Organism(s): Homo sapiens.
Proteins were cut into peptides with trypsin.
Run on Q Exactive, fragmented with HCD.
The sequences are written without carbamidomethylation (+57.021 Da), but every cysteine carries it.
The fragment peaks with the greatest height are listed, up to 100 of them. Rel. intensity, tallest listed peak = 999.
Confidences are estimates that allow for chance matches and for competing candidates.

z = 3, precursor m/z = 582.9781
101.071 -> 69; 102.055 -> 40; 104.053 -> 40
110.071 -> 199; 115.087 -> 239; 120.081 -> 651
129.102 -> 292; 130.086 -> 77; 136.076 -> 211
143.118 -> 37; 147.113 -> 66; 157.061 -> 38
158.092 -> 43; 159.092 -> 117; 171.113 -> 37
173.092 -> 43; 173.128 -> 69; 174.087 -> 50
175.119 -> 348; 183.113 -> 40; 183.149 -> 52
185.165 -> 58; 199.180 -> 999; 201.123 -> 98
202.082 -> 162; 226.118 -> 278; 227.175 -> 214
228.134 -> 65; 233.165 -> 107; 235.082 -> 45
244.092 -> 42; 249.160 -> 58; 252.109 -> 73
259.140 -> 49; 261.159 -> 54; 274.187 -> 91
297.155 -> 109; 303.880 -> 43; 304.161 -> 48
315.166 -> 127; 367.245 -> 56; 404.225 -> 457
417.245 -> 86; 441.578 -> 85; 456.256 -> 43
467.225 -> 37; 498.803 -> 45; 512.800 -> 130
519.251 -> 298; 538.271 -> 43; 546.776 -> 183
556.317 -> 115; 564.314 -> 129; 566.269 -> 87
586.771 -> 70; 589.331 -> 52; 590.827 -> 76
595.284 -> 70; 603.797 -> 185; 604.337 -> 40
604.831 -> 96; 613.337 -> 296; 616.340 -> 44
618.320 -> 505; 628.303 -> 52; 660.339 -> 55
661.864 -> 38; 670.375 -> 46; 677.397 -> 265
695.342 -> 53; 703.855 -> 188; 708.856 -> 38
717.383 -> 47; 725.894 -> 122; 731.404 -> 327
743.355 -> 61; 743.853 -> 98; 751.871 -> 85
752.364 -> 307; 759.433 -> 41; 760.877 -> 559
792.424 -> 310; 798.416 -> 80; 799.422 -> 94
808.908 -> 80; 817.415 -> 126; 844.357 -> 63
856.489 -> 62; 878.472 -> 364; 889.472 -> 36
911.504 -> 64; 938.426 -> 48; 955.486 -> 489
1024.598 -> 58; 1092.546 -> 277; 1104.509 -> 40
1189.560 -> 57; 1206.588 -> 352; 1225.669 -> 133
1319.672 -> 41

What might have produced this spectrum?
LINSINHYDLFIER [almost certain, 99%]

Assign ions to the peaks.
- Imm-E, 102.06
- Imm-H, 110.07
- Imm-F, 120.08
- Imm-Y, 136.08
- y1-NH3+, 158.09
- int SI-CO, 173.13
- int NS-CO, 174.09
- y1+, 175.12
- int SI-H2O, 183.11
- a2+, 199.18
- int SI, 201.12
- int NS, 202.08
- b2+, 227.18
- int IN, 228.13
- int LF-CO, 233.17
- int NH, 252.11
- int LF, 261.16
- int INS-H2O, 297.16
- y2+, 304.16
- int INS, 315.17
- y3+, 417.25
- y8++, 546.78
- y4+, 564.31
- y9-NH3++, 595.28
- y9++, 603.80
- y10++, 660.34
- y5+, 677.40
- y11-NH3++, 695.34
- y11++, 703.86
- y12-H2O++, 751.87
- y12-NH3++, 752.36
- y12++, 760.88
- y13-NH3++, 808.91
- y13++, 817.42
- y8+, 1092.55
- y9-NH3+, 1189.56
- y9+, 1206.59
- y10+, 1319.67

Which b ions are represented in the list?
b2.